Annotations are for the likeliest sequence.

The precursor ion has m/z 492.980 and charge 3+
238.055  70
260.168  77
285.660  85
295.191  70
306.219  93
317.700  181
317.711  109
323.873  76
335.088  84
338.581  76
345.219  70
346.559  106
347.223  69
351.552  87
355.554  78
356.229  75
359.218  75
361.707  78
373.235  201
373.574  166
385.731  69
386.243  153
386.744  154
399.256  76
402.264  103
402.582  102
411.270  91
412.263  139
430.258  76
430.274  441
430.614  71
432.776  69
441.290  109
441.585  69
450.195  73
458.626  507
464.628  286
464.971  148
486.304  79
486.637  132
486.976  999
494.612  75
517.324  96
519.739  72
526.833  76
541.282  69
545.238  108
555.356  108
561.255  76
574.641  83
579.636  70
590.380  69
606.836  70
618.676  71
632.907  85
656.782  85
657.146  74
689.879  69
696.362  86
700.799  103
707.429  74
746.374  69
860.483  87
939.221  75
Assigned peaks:
356.229 → b(3)
399.256 → b(8)^2
486.976 → prec-H2O^3
526.833 → b(10)^2
555.356 → b(5)
Candidate peptides: {"LKNKAGKGVRHRI": "80%"}
Neutral mass: 1475.918 Da

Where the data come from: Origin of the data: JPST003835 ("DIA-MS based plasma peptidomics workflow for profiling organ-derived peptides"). This sample is of Mus musculus origin. Experimental condition: material: pancreas; extract: endogenous peptide extract. Digestion enzyme: none used. Acquisition instrument: timsTOF HT.